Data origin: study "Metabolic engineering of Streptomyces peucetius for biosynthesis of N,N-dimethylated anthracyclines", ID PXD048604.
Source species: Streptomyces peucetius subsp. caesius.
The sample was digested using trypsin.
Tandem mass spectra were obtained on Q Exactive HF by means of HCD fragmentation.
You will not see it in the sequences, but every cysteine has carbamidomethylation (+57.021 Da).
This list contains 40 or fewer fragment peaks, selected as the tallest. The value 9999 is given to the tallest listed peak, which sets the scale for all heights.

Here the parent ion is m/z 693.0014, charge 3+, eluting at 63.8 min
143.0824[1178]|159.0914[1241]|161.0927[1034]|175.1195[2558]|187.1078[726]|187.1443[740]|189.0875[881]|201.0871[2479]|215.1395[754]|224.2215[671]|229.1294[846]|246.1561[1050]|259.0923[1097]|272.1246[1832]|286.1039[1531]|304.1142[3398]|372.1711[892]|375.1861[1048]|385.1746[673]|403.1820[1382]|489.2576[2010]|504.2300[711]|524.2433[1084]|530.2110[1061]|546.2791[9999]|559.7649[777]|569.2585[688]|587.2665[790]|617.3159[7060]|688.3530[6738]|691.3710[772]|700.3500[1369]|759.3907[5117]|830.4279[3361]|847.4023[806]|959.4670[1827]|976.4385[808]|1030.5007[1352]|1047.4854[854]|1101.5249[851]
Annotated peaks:
143.08 → int. AA
159.09 → immonium W
161.09 → a(2)
175.12 → y(1)
187.14 → int. TI-CO
189.09 → b(2)
201.09 → int. EA
215.14 → int. TI
229.13 → y(2)-NH3
246.16 → y(2)
259.09 → int. EE
272.12 → int. EAA
286.10 → b(3)-H2O
304.11 → b(3)
375.19 → a(4)
385.17 → b(4)-H2O
403.18 → b(4)
489.26 → y(4)
504.23 → b(5)
546.28 → y(5)
587.27 → b(6)-H2O
617.32 → y(6)
688.35 → y(7)
700.35 → b(7)-H2O
759.39 → y(8)
830.43 → y(9)
847.40 → b(8)
959.47 → y(10)
976.44 → b(9)
1030.50 → y(11)
1047.49 → b(10)
Ranking:
1. TSDVTTIEEAAEAAAAGGWAR - 99%
Modifications: none; Molecular formula: C87H137N25O34; Precursor mass error: +3.1 ppm; Share of listed intensity explained: 90%; Backbone bonds with an ion: 16 of 20; Stretches of unproven order: T1-S2, T6-E8, G18-W19